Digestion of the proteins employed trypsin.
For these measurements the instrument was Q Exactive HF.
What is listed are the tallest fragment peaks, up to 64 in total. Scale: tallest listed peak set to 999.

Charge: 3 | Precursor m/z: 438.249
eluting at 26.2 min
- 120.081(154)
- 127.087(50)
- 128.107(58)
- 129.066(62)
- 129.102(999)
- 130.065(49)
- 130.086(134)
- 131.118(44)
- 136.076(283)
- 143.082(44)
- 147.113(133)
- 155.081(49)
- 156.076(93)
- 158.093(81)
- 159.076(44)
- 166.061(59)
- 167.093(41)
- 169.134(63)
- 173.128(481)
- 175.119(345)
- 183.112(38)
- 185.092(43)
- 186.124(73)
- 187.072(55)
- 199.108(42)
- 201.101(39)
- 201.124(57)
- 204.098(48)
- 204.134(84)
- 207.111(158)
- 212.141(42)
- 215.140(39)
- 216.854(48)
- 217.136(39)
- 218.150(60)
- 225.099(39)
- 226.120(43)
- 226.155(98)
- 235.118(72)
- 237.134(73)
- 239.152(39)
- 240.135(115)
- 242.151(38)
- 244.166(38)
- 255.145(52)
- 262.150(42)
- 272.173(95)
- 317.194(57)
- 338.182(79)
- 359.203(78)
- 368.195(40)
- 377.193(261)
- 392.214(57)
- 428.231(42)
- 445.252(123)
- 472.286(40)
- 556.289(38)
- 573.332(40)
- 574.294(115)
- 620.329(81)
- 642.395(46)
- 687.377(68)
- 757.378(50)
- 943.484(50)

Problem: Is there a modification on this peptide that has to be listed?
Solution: No, there is none to report.

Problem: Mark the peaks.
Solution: 158.093 y1-NH3 | 175.119 y1 | 242.151 b2 | 317.194 y3 | 445.252 y4 | 556.289 y5-H2O | 574.294 y5 | 687.377 y6

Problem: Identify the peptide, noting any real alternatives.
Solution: LQKQQLEQAAR
Assignment confidence: 99%

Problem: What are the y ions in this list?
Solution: y1, y3, y4, y5 and y6.

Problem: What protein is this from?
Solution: SH3 domain-containing protein C23A1.17 (IFM46972_03025, A0A8H3NFJ0, Aspergillus udagawae), residues 296 to 306; it is shared, with other genes numbering 7.